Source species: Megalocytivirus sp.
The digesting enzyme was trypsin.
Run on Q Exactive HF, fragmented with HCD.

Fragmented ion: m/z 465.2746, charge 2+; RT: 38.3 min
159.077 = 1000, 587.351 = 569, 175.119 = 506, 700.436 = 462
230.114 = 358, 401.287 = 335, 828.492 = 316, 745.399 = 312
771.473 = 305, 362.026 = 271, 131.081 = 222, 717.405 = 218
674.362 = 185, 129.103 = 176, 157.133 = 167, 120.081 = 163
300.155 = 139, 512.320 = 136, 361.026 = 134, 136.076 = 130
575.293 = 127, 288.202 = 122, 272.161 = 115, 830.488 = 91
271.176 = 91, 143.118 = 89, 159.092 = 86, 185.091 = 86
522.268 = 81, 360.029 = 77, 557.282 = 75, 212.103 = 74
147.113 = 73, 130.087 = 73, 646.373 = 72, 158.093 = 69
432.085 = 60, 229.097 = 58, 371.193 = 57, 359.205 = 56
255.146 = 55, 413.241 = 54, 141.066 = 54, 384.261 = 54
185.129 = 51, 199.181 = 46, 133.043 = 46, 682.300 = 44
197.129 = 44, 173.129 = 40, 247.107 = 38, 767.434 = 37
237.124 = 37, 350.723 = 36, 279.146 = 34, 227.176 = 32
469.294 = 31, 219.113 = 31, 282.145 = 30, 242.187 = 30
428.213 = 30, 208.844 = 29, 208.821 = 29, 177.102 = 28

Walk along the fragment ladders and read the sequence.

The precursor sits at m/z 465.2746 with charge 2+, so the neutral mass is 928.535 Da.

With water plus a proton (19.018) as the starting point, the y ladder from the C-terminus reads:
y1 175.119: +156.101 = R
y2 288.202: +113.083 = L/I
y3 401.287: +113.085 = L/I
y4 587.351: +186.064 = E(+57.02)
y5 700.436: +113.085 = L/I
y6 771.473: +71.037 = A
y7 828.492: +57.019 = G
The last y ion falls 101.05 short of MH+, which corresponds to T

b series read N-terminus first; origin at a proton (1.007):
b2 159.077: +158.070 = maybe A + S, or G + T; order not shown
b3 230.114: +71.037 = A

The peptide comes out as TGALE(+57.02)LLR, calculated mass 928.534 Da. The ladders do not distinguish L from I.

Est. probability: 0.90
Interpreted peaks: [(175.119, "y1"), (288.202, "y2"), (401.287, "y3"), (587.351, "y4"), (700.436, "y5"), (350.723, "y5(2+)"), (771.473, "y6"), (828.492, "y7"), (159.077, "b2"), (230.114, "b3"), (158.093, "y1-NH3"), (271.176, "y2-NH3"), (384.261, "y3-NH3"), (141.066, "b2-H2O"), (212.103, "b3-H2O"), (131.081, "a2"), (157.133, "internal AL-CO"), (185.129, "internal AL"), (199.181, "internal LL-CO"), (227.176, "internal LL"), (272.161, "internal LE(+57.02)-CO"), (282.145, "internal LE(+57.02)-H2O"), (300.155, "internal LE(+57.02)"), (371.193, "internal ALE(+57.02)"), (413.241, "internal LE(+57.02)L"), (428.213, "internal GALE(+57.02)")]